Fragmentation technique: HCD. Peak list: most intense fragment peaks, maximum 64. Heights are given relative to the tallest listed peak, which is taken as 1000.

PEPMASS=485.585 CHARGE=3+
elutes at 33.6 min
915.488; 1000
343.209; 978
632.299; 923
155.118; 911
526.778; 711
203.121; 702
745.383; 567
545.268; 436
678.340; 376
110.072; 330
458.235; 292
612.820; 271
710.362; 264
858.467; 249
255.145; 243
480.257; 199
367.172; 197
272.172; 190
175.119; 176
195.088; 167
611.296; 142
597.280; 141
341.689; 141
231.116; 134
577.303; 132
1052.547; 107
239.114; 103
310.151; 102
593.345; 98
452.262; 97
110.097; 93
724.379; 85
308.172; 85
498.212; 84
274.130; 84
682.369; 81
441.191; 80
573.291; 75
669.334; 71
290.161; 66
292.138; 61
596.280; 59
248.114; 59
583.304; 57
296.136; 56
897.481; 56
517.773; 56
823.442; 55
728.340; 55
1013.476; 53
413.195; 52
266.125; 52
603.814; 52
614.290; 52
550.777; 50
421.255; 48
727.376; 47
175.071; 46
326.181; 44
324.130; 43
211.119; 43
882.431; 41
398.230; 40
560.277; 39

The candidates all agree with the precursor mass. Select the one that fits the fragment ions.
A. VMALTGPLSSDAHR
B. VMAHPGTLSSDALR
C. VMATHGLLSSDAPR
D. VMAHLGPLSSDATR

VMATHGLLSSDAPR, choice C. How many b and y ions does each candidate match? 6 for A, 5 for B, 18 for C and 5 for D.

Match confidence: confident, 99%
Identified fragments: 110.072 immonium H | 175.071 internal SS | 175.119 y1 | 195.088 internal HG | 203.121 a2 | 211.119 internal TH-28 | 231.116 b2 | 239.114 internal TH | 255.145 y2-17 | 272.172 y2 | 292.138 internal ATH-18 | 296.136 internal THG | 308.172 internal HGL | 310.151 internal ATH | 326.181 y3-17 | 343.209 y3 | 367.172 internal ATHG | 421.255 internal HGLL | 441.191 internal MATH | 458.235 y4 | 517.773 y10-18(2+) | 526.778 y10(2+) | 545.268 y5 | 577.303 y11(2+) | 597.280 b6 | 603.814 y12-18(2+) | 612.820 y12(2+) | 614.290 y6-18 | 632.299 y6 | 669.334 y13-18(2+) | 678.340 y13(2+) | 682.369 a7 | 710.362 b7 | 727.376 y7-18 | 745.383 y7 | 823.442 b8 | 858.467 y8 | 897.481 y9-18 | 915.488 y9 | 1052.547 y10